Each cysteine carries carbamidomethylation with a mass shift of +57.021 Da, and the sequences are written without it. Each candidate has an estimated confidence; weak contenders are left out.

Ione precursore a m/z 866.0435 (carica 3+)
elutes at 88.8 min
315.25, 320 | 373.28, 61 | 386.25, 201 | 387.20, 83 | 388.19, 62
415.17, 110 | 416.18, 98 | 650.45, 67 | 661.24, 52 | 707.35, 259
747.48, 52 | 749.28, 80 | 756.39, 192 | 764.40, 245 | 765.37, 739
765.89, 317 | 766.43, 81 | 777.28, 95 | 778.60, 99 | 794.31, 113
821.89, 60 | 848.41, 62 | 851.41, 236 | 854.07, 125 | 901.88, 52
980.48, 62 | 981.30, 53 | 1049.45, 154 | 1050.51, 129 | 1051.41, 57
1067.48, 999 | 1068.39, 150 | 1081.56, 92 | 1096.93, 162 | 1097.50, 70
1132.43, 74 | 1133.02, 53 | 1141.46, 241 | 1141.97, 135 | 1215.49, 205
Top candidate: GTDVCNFCIPSTYTESGGTYAPAK
Confidence in the match: secure, 99%
PTMs: only the fixed ones
Molecular formula: C111H166N28O40S2
Intensity explained: 74%
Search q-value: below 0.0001
Protein: GH16 domain-containing protein (AB1Y20_003071, A0AB34JCJ9)
Location: 211-234
Precursor neutral mass: 2595.109 Da
Fragment ions:
315.25	y3+
373.28	b4+
386.25	y4+
650.45	y6+
707.35	y7+
747.48	y8-NH3+
749.28	b13-H2O++
756.39	y15-H2O++
764.40	y8+
765.37	y15++
777.28	b7-NH3+
794.31	b7+
821.89	y16++
851.41	y9+
901.88	y17++
980.48	y10+
1049.45	b9-H2O+
1050.51	b9-H2O+ isotope
1067.48	b9+
1068.39	b9+ isotope
1081.56	y11+
1096.93	b20-H2O++
1132.43	b21-H2O++
1141.46	b21++

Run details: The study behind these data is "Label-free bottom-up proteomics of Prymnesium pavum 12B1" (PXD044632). Species sampled: Prymnesium parvum. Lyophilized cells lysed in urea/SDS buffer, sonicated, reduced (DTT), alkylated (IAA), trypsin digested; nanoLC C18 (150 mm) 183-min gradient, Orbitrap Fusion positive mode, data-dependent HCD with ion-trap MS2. The sample: strain: 12B1; material: lyophilized cell pellet; extract: tryptic peptides (urea/SDS lysate). Protein digestion was performed with trypsin. Instrument used: Orbitrap Fusion. Fragmentation used: CID. Low-resolution MS/MS; allow 0.5 m/z on fragment masses.